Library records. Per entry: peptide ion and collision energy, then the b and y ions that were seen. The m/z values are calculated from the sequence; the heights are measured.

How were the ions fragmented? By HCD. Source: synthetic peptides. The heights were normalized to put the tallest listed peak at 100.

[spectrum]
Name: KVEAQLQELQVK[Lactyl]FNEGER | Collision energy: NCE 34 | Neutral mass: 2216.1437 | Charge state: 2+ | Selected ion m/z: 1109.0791
n,m/z,intensity,assignment
1,175.119,37,y1
2,228.171,12,b2
3,357.213,21,b3
4,361.183,42,y3
5,428.250,17,b4
6,490.226,17,y4
7,556.309,20,b5
8,604.269,28,y5
9,669.393,18,b6
10,751.337,53,y6
11,797.452,12,b7
12,926.494,17,b8
13,951.453,95,y7
14,1039.578,18,b9
15,1050.521,67,y8
16,1167.637,11,b10
17,1178.580,76,y9
18,1266.705,11,b11
19,1291.664,89,y10
20,1420.707,80,y11
21,1548.765,100,y12
22,1661.849,79,y13
23,1789.908,22,y14
24,1860.945,22,y15
25,1989.988,9,y16

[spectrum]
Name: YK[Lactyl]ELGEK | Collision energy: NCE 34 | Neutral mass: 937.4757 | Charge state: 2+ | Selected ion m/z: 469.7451
n,m/z,intensity,assignment
1,147.113,75,y1
2,276.155,9,y2
3,333.177,55,y3
4,364.187,35,b2
5,388.213,9,y6++
6,446.261,55,y4
7,493.229,25,b3
8,575.304,88,y5
9,606.313,2,b4
10,775.420,100,y6

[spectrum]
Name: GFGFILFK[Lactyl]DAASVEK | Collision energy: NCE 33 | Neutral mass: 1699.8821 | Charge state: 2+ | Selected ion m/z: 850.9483
n,m/z,intensity,assignment
1,147.113,100,y1
2,205.097,27,b2
3,262.119,40,b3
4,276.155,10,y2
5,360.182,12,y7++
6,375.224,13,y3
7,409.187,13,b4
8,462.256,40,y4
9,533.293,29,y5
10,604.330,16,y6
11,719.357,19,y7
12,919.473,45,y8
13,1066.542,50,y9
14,1179.626,63,y10
15,1292.710,21,y11

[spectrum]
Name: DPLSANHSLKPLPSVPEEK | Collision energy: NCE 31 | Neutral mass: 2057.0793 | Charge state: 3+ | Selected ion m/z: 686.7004
n,m/z,intensity,assignment
1,147.113,39,y1
2,203.103,4,y3++
3,213.087,56,b2
4,276.155,32,y2
5,326.171,23,b3
6,393.206,22,y7++
7,502.251,100,y4
8,562.322,5,y10++
9,601.319,7,y5
10,637.349,13,b12++
11,662.380,3,y12++
12,688.351,4,y6
13,785.404,82,y7
14,787.930,11,y14++
15,822.374,6,b8
16,823.449,6,y15++
17,866.965,38,y16++
18,891.973,2,b17++
19,923.507,3,y17++
20,935.458,21,b9
21,995.541,39,y9
22,1063.553,16,b10
23,1123.636,3,y10
24,1160.606,7,b11
25,1236.720,5,y11
26,1273.690,1,b12
27,1323.752,1,y12

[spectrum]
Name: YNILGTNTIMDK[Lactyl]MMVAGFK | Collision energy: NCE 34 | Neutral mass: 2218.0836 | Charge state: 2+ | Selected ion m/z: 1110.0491
n,m/z,intensity,assignment
1,147.113,18,y1
2,278.114,100,b2
3,294.181,6,y2
4,351.203,13,y3
5,391.198,28,b3
6,422.240,19,y4
7,521.308,7,y5
8,652.349,9,y6
9,722.356,6,y12++
10,783.389,8,y7
11,983.505,12,y8
12,1098.532,13,y9
13,1229.573,12,y10
14,1342.657,9,y11
15,1715.817,9,y15

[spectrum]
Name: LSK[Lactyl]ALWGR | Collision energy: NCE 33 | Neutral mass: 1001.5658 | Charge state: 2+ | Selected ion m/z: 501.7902
n,m/z,intensity,assignment
1,175.119,10,y1
2,201.123,8,b2
3,232.140,17,y2
4,401.239,6,b3
5,401.732,8,y6++
6,418.220,37,y3
7,445.248,4,y7++
8,472.277,7,b4
9,531.304,48,y4
10,602.341,100,y5
11,771.440,1,b6
12,802.457,47,y6
13,889.489,62,y7

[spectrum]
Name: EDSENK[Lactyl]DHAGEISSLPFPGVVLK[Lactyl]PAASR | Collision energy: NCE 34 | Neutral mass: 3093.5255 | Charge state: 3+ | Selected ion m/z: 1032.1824
n,m/z,intensity,assignment
1,175.119,34,y1
2,245.077,5,b2
3,262.151,10,y2
4,501.278,44,y5
5,583.848,26,y11++
6,699.294,7,b12++
7,701.394,22,y6
8,814.478,30,y7
9,913.547,34,y8
10,1012.615,8,y9
11,1069.636,19,y10
12,1155.455,9,b10
13,1166.689,100,y11
14,1284.497,17,b11
15,1313.758,8,y12
16,1410.810,64,y13
17,1684.730,9,b15
18,1928.851,8,b17

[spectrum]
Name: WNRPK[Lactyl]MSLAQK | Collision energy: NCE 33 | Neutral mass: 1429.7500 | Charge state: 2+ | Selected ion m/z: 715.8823
n,m/z,intensity,assignment
1,147.113,38,y1
2,275.171,19,y2
3,301.130,3,b2
4,346.208,24,y3
5,377.703,6,b5++
6,443.224,4,b6++
7,457.231,14,b3
8,459.293,5,y4
9,486.740,22,b7++
10,487.771,2,y8++
11,543.282,15,b8++
12,546.325,7,y5
13,565.821,2,y9++
14,578.800,10,b9++
15,622.843,4,y10++
16,642.830,5,b10++
17,677.365,3,y6
18,754.399,8,b5
19,885.440,17,b6
20,972.472,30,b7
21,974.534,13,y8
22,1085.556,41,b8
23,1130.635,2,y9
24,1156.593,100,b9
25,1244.678,4,y10
26,1284.652,45,b10

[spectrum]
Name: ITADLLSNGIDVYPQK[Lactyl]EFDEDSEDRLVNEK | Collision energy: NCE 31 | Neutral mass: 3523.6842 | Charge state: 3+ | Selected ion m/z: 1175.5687
n,m/z,intensity,assignment
1,147.113,7,y1
2,215.139,18,b2
3,276.155,5,y2
4,379.730,2,y6++
5,390.198,23,y3
6,401.203,79,b4
7,489.267,5,y4
8,514.287,72,b5
9,545.280,6,y9++
10,627.371,16,b6
11,667.315,9,y11++
12,714.403,5,b7
13,724.829,4,y12++
14,758.452,5,y6
15,798.363,10,y13++
16,828.446,2,b8
17,862.884,16,y14++
18,873.479,1,y7
19,885.468,15,b9
20,998.552,2,b10
21,1002.521,5,y8
22,1026.971,5,y16++
23,1075.498,100,y17++
24,1089.553,9,y9
25,1096.542,4,b19++
26,1113.579,2,b11
27,1157.030,34,y18++
28,1204.580,13,y10
29,1206.564,39,y19++
30,1212.647,1,b12
31,1264.077,50,y20++
32,1320.619,22,y21++
33,1333.623,16,y11
34,1349.130,21,y22++
35,1375.710,1,b13
36,1406.151,14,y23++
37,1448.650,2,y12
38,1449.667,67,y24++
39,1506.209,21,y25++
40,1562.751,2,y26++
41,1595.718,5,y13
42,1706.307,2,y29++
43,1924.877,1,y15

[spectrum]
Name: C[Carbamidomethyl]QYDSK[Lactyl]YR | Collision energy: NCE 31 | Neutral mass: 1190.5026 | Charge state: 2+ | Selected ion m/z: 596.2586
n,m/z,intensity,assignment
1,175.119,52,y1
2,338.182,19,y2
3,452.214,3,y6++
4,538.298,17,y3
5,625.330,59,y4
6,740.357,60,y5
7,903.421,100,y6
8,1031.479,6,y7

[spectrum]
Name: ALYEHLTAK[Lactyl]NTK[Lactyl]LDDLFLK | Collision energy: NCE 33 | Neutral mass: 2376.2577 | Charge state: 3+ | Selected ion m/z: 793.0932
n,m/z,intensity,assignment
1,147.113,35,y1
2,185.128,15,b2
3,260.197,38,y2
4,348.192,7,b3
5,407.265,34,y3
6,477.234,4,b4
7,520.349,25,y4
8,532.305,4,y8++
9,550.293,3,b9++
10,582.829,4,y9++
11,614.293,33,b5
12,635.376,29,y5
13,657.838,6,b11++
14,727.377,51,b6
15,750.403,69,y6
16,828.425,39,b7
17,863.487,100,y7
18,899.462,40,b8
19,1063.603,43,y8
20,1099.578,42,b9
21,1153.618,26,y18++
22,1164.651,24,y9
23,1213.621,16,b10
24,1278.694,21,y10
25,1314.669,32,b11
26,1650.895,3,y13